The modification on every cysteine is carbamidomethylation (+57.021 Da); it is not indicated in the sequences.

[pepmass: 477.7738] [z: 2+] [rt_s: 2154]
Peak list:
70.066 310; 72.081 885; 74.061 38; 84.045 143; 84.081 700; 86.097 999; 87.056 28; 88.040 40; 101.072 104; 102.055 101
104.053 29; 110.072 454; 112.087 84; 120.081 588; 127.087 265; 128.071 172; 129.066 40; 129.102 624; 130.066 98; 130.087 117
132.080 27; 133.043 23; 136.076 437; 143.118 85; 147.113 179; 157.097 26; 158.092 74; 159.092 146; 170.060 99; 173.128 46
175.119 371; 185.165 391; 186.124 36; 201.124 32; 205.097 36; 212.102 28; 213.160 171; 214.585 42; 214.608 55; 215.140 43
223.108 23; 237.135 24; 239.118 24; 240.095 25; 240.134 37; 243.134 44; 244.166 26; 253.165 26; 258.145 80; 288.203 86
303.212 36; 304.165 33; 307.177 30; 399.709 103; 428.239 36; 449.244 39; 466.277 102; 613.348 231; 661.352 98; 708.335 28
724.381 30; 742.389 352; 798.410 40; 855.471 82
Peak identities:
175.119 → y1
303.212 → y2
466.277 → y3
613.348 → y4
307.177 → y4^2+
742.389 → y5
855.471 → y6
428.239 → y6^2+
213.160 → b2
158.092 → y1-NH3
724.381 → y5-H2O
185.165 → a2
215.140 → int LE-CO
243.134 → int LE
72.081 → immonium V
84.045 → immonium E-H2O
84.081 → immonium K-NH3
86.097 → immonium L/I
102.055 → immonium E
112.087 → immonium R-NH3
120.081 → immonium F
136.076 → immonium Y
Plausible peptides:
1) VLEFYKR (99%)
Modifications: none; Calculated mass: 953.5335 Da; Error: -0.4 ppm; Intensity explained: 61%; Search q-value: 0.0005; Protein: Vacuolar protein sorting-associated protein 33A (DPMN_009494, A0A9D4MY64); Observed mass: 953.533 Da; Residues whose order the peaks leave open: none

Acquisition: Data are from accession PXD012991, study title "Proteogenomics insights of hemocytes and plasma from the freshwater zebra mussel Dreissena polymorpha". The sample was sourced from Dreissena polymorpha. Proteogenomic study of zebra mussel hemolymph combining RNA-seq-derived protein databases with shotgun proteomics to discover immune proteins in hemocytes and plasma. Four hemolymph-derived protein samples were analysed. Cleaved with trypsin. The experiment used Q Exactive as its mass spectrometer.